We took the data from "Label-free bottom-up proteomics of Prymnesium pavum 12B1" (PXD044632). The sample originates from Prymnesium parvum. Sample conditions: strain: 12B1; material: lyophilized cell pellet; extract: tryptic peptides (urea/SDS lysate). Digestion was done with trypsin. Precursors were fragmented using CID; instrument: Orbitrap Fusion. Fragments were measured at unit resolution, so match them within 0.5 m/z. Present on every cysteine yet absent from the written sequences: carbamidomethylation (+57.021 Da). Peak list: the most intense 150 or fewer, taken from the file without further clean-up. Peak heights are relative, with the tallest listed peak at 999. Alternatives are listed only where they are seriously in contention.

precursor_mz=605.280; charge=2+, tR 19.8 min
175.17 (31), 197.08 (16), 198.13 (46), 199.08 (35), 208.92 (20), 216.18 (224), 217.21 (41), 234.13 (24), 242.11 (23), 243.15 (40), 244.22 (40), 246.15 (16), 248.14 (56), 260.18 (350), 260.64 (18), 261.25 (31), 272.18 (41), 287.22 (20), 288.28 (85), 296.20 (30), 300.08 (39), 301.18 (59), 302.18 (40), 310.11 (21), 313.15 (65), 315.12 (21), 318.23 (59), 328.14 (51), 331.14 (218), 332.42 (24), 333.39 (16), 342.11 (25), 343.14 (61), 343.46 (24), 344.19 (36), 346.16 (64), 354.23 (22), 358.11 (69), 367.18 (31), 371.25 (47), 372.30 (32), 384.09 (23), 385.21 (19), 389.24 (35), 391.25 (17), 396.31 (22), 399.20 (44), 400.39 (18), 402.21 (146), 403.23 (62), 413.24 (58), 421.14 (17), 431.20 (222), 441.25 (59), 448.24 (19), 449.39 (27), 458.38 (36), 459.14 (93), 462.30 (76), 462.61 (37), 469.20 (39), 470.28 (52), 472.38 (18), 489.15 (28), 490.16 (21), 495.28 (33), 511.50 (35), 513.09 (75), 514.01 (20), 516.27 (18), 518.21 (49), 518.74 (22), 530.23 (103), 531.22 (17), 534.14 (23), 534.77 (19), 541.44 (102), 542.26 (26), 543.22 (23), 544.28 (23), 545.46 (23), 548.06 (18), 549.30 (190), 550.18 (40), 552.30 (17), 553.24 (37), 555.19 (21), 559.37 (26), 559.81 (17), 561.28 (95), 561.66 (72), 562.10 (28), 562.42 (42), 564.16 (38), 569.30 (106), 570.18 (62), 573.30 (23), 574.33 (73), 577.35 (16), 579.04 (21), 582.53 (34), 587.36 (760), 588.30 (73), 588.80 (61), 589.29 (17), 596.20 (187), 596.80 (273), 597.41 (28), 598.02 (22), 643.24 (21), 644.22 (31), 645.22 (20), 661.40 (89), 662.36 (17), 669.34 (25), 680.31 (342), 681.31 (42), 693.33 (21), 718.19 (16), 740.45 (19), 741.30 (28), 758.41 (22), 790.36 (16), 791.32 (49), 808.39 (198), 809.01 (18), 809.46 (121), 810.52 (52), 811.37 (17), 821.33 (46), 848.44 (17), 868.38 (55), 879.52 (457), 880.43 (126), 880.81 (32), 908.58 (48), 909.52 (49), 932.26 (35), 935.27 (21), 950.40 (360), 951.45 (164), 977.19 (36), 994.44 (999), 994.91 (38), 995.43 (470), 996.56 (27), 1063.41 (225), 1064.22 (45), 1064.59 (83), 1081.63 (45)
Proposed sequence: SKDAQMCELK
Reliability: 99%
Modifications: only the fixed ones
Share of listed intensity explained: 46%
Taxon: Prymnesium parvum
Neutral mass: 1208.545 Da
Explained peaks:
b2-H2O 198.13
b2 216.18
y2-NH3 243.15
y2 260.18
b3-H2O 313.15
b3 331.14
y3-H2O 371.25
y3 389.24
b4 402.21
y7-H2O++ 431.20
b5 530.23
y4 549.30
y4 isotope 550.18
precursor-H2O++ 596.20
b6 661.40
y5 680.31
y5 isotope 681.31
y6-NH3 791.32
y6 808.39
b7 821.33
y7 879.52
y7 isotope 880.43
b8 950.40
b8 isotope 951.45
y8 994.44
b9 1063.41
b9 isotope 1064.22